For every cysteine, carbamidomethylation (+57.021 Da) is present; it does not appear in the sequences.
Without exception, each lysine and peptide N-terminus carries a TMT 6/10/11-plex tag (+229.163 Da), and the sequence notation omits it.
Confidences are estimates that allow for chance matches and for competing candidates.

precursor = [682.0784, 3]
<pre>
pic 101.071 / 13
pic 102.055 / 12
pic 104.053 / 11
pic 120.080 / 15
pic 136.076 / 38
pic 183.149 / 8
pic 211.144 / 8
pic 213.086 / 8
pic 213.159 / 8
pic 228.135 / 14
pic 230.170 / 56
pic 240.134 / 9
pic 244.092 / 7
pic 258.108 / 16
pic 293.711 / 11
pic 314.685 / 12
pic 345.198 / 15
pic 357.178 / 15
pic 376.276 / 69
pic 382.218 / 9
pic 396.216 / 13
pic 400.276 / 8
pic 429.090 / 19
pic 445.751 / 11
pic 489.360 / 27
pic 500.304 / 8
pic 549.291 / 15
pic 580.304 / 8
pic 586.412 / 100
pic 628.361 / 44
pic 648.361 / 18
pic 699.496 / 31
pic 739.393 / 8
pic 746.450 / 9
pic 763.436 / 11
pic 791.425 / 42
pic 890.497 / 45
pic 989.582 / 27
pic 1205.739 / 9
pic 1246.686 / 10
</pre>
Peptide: GVNQYVVQEVLPIK [confident, 99%]
Mass error: -0.0 ppm | Share of listed intensity explained: 69% | Protein match: Condensin complex subunit 1 (Ncapd2, A6ILS7) | Precursor neutral mass: 2043.213 Da
Fragment annotation: imm(Q) (101.071), imm(E) (102.055), imm(Y) (136.076), int LP-CO (183.149), int LP (211.144), int VL (213.159), int VQ (228.135), cleaved tag (230.170), int QE (258.108), y3++ (293.711), int VQE (357.178), y1 (376.276), y2 (489.360), b3 (500.304), y3 (586.412), b4 (628.361), y4 (699.496), b5 (791.425), b6 (890.497)

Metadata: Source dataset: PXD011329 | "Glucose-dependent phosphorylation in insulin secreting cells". Sample: Rattus norvegicus. Recorded for this sample: strain: INS-1E; material: cell lysate; medium: Krebs-Ringer bicarbonate HEPES buffer; multiplexed conditions: high glucose 16.7 mM and low glucose 2.5 mM at 5, 30 and 60 min. Proteins were cut into peptides with trypsin. The measurements were made on LTQ Orbitrap Elite.